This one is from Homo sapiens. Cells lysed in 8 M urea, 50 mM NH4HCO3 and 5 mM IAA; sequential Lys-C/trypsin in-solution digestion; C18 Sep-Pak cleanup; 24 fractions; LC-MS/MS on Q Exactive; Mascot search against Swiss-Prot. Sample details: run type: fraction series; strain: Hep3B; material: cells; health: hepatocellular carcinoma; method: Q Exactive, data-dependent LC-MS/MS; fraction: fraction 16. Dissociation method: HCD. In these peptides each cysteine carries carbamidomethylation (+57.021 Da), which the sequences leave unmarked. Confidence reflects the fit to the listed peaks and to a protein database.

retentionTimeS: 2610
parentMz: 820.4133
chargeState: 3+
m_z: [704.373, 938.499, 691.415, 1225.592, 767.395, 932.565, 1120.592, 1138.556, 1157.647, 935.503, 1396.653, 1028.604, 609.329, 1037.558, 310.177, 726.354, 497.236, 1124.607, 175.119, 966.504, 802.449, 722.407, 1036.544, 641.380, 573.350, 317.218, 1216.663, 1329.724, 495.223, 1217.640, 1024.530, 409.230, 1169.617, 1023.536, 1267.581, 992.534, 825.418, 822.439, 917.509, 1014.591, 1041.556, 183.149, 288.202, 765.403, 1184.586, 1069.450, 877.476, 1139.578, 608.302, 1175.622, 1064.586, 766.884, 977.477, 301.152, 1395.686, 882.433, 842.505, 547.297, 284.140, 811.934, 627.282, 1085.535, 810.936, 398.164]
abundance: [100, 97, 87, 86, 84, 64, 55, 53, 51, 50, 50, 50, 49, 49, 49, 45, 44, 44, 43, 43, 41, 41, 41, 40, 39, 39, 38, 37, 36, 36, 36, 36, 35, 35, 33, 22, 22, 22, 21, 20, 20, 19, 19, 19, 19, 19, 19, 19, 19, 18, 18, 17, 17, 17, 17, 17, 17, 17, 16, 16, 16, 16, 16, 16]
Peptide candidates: {"INHVVSVAGWGISDGTEYWIVR selected as M+1": 0.70, "IN(+0.98)HVVSVAGWGISDGTEYWIVR": 0.20}
Ion assignments (top candidate): y1 175.12, y4 573.35, b8-H2O 802.45, b9 877.48, y7 966.50, y8 1023.54, y8 iso1 1024.53, b11 1120.59, y9 1138.56, b12-NH3 1216.66, y10 1225.59, y12 1395.69
Likely interfering peptide: VVGIHMQGLGCDEMLQGFAVAVK (3+), giving y3 317.22, y7 691.42, y9 932.57, b10 992.53